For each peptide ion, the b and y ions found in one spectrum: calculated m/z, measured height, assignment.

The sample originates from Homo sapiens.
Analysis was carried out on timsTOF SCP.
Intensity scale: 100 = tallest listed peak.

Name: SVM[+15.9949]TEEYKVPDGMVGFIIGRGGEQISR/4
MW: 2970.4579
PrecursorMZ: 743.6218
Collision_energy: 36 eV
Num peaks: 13
334.143 55 b3
536.797 68 y10^2+
666.873 100 y12^2+
693.276 64 b6
695.383 72 y13^2+
744.918 55 y14^2+
810.438 50 y15^2+
838.949 44 y16^2+
856.339 85 b7
896.462 88 y17^2+
902.480 36 y8
944.989 68 y18^2+
994.523 37 y19^2+

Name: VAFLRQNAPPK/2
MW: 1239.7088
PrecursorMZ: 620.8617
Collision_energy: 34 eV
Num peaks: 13
244.166 17 y2
341.218 59 y3
412.255 36 y4
526.298 26 y5
587.366 31 b5
654.357 53 y6
715.425 41 b6
810.458 67 y7
829.468 32 b7
900.505 100 b8
923.542 38 y8
997.558 67 b9
1070.611 14 y9

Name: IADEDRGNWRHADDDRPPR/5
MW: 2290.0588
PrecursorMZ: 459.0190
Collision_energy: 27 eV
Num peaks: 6
263.166 88 y4^2+
320.680 100 y5^2+
369.224 59 y3
378.193 69 y6^2+
471.225 84 y8^2+
640.353 75 y5

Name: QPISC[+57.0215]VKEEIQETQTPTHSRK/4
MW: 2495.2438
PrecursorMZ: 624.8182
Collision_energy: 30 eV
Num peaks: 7
339.203 54 b3
592.803 100 b10^2+
656.832 88 b11^2+
656.834 25 y11^2+
713.376 75 y12^2+
725.405 94 y6
777.897 50 y13^2+

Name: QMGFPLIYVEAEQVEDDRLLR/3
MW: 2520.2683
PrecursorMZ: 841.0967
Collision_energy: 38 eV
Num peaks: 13
260.106 50 b2
317.128 22 b3
464.196 60 b4
557.388 70 y4
672.349 64 y11^2+
736.871 76 y12^2+
787.417 22 b7
787.442 37 y6
867.936 100 y14^2+
924.479 55 y15^2+
1029.547 83 y17^2+
1131.592 54 y19^2+
1197.112 51 y20^2+

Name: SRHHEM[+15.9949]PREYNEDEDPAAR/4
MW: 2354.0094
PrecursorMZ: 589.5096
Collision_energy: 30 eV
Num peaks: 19
317.193 44 y3
324.154 76 b5^2+
381.199 61 b3
414.246 100 y4
518.258 43 b4
524.249 28 b8^2+
529.273 50 y5
588.770 65 b9^2+
590.249 83 y10^2+
647.301 23 b5
658.315 32 y6
727.323 55 b11^2+
773.342 55 y7
781.348 44 y13^2+
791.844 28 b12^2+
794.336 31 b6
849.358 48 b13^2+
913.879 39 b14^2+
971.393 39 b15^2+

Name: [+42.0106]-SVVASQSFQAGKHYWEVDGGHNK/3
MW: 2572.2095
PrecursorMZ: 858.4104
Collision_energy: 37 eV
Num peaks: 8
399.224 46 b4
726.353 39 y7
855.396 89 y8
859.918 52 b15^2+
973.973 37 b17^2+
1088.004 41 y19^2+
1088.508 100 b20^2+
1173.057 23 y21^2+

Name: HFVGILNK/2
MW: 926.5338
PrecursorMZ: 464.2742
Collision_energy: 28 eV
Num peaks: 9
261.156 73 y2
285.135 66 b2
384.203 65 b3
441.224 39 b4
544.345 36 y5
554.309 100 b5
643.414 56 y6
667.393 61 b6
790.482 41 y7